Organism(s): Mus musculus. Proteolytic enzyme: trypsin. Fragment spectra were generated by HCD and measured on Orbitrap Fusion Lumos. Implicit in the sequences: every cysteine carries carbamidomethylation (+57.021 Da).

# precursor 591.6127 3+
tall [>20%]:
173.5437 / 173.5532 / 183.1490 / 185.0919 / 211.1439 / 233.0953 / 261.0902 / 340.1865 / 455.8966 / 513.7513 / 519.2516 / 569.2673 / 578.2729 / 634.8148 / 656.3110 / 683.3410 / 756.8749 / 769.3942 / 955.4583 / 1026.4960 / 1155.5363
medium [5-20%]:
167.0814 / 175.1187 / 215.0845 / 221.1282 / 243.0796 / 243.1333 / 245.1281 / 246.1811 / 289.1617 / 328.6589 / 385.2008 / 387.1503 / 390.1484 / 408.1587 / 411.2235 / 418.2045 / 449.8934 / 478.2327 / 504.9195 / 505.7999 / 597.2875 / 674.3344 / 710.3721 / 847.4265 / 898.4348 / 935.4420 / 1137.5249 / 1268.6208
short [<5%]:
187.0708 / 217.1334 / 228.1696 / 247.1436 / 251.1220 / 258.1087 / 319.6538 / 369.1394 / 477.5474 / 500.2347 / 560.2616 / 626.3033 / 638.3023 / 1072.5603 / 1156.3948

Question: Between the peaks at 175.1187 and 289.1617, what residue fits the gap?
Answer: The two peaks differ by 114.0430; this matches asparagine (N), residue mass 114.0429.

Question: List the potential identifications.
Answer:
#1 EMFPIEAGEIHTENR | 99%

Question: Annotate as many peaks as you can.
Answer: y1 +R at 175.1187, y2 +N at 289.1617, y3 +E at 418.2045, y4 +T at 519.2516, y5 +H at 656.3110, y5^2 at 328.6589, y6 +I at 769.3942, y6^2 at 385.2008, y7 +E at 898.4348, y8 +G at 955.4583, y8^2 at 478.2327, y9 +A at 1026.4960, y9^2 at 513.7513, y10 +E at 1155.5363, y10^2 at 578.2729, y11 +I at 1268.6208, y11^2 at 634.8148, y12^2 +P at 683.3410, y12^3 at 455.8966, y13^2 +F at 756.8749, y13^3 at 504.9195, b2 +EM at 261.0902, b3 +F at 408.1587, y4-H2O^2 at 251.1220, y5-H2O at 638.3023, y5-H2O^2 at 319.6538, y10-H2O at 1137.5249, y10-H2O^2 at 569.2673, y11-NH3^2 at 626.3033, y12-H2O^2 at 674.3344, b2-H2O at 243.0796, b3-H2O at 390.1484, a2 at 233.0953, int PI-CO at 183.1490, int GE at 187.0708, int PI at 211.1439, int FP-CO at 217.1334, int IE at 243.1333, int FP at 245.1281, int EAG at 258.1087, int PIE at 340.1865, int EAGE at 387.1503, int PIEA at 411.2235, int PIEAGE at 597.2875